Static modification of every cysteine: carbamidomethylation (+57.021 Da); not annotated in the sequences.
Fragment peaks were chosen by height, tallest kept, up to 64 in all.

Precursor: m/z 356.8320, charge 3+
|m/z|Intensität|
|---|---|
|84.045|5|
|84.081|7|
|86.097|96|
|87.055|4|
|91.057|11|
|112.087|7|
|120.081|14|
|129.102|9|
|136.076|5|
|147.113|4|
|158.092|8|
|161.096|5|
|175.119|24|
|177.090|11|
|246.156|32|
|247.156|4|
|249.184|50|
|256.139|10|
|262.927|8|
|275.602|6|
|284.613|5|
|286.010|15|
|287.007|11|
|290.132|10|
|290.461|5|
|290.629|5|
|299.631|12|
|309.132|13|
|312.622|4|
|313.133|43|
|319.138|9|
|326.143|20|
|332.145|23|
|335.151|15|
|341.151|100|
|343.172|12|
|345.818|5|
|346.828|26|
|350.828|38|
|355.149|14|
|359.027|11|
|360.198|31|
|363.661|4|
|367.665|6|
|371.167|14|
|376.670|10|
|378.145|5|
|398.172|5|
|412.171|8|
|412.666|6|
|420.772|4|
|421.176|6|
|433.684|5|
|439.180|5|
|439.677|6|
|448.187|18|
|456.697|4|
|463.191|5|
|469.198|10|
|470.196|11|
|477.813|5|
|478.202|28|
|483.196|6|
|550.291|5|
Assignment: LSLMPENAR + a calcium ion in place of two protons (+37.947 Da) (site open) (probable, 90%)
From protein: Stage IV sporulation protein A (BATR1942_09270, A0ABM5LYL6)
Protein positions: 461-469
Organism: Bacillus atrophaeus
Explained peaks: 175.12 is y1, 246.16 is y2, 360.20 is y3, 312.62 is y5^2, 378.15 is y6^2, 478.20 is y8^2, 319.14 is y8^3, 158.09 is y1-NH3, 343.17 is y3-NH3, 469.20 is y8-H2O^2, 350.83 is parent-H2O^3, 86.10 is imm L/I, 87.06 is imm N, 112.09 is imm R-NH3

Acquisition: The sample comes from Bacillus atrophaeus ATCC 9372. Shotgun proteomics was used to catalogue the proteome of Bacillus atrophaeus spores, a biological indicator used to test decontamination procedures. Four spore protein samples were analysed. The sample: strain: ATCC 9372; material: spores; extract: SDS-PAGE single band, trypsin digest. The peptides result from digestion with trypsin. Analysis was carried out on Q Exactive HF.